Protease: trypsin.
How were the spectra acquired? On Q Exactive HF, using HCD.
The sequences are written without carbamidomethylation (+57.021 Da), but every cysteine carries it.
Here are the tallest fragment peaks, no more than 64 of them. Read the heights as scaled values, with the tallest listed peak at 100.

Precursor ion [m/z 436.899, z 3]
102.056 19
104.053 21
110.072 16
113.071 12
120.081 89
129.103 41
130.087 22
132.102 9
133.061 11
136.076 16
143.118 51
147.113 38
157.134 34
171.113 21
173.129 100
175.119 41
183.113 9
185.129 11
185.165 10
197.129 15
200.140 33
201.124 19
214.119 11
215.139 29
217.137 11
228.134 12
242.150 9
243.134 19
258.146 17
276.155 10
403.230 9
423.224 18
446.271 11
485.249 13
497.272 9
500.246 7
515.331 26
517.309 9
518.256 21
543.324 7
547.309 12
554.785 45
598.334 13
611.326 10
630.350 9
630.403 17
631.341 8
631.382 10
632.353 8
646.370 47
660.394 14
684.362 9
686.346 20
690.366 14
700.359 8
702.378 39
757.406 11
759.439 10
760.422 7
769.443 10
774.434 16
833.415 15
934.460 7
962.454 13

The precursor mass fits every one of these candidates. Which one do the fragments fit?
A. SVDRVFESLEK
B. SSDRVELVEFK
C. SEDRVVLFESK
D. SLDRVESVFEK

SLDRVESVFEK, labeled D. b and y ions with a match: 4 for A, 3 for B, 3 for C and 8 for D.

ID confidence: 0.99
Ions assigned: 147.113 y1; 276.155 y2; 423.224 y3; 497.272 y8^2; 554.785 y9^2; 611.326 y10^2; 201.124 b2; 700.359 b6; 129.103 y1-18; 130.087 y1-17; 258.146 y2-18; 183.113 b2-18; 173.129 a2; 500.246 internal-DRVE; 102.056 immonium E; 120.081 immonium F